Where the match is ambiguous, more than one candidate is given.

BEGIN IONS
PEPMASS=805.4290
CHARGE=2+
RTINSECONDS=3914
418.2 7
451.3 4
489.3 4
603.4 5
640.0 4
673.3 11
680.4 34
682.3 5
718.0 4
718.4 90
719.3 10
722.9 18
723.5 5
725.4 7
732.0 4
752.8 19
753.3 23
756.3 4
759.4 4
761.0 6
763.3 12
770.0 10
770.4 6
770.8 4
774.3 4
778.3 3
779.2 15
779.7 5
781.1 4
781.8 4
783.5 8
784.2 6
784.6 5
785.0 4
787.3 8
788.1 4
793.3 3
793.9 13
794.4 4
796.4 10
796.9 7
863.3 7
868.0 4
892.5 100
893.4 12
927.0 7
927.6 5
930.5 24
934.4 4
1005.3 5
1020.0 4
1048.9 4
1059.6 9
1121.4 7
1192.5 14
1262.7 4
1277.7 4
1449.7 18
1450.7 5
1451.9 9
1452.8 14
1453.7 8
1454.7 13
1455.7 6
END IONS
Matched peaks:
mz,ion
680.4,y6
892.5,y8
1121.4,y10
1192.5,y11
418.2,b1
489.3,b2
603.4,b3
718.4,b4
930.5,b6
1277.7,b9
1059.6,b7-H2O
796.4,prec-H2O^2+
719.3,b4 isotope
893.4,y8 isotope
Peptide candidates:
1. [TMTpro]-LANDPDFTVGTR, 0.99
PTMs: a TMTpro tag on the N-terminus; Molecular formula: C64[13C]7H113N17[15N]2O23; Calculated mass: 1608.8432 Da; Mass error: +0.1 ppm

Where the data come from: The sample was taken from Streptomyces formicae. The sample: material: whole-cell biomass; medium: SFM agar; time: 5 days growth. Digestion: trypsin. Run on Orbitrap Eclipse, fragmented with CID. Low-resolution MS/MS; allow 0.5 m/z on fragment masses.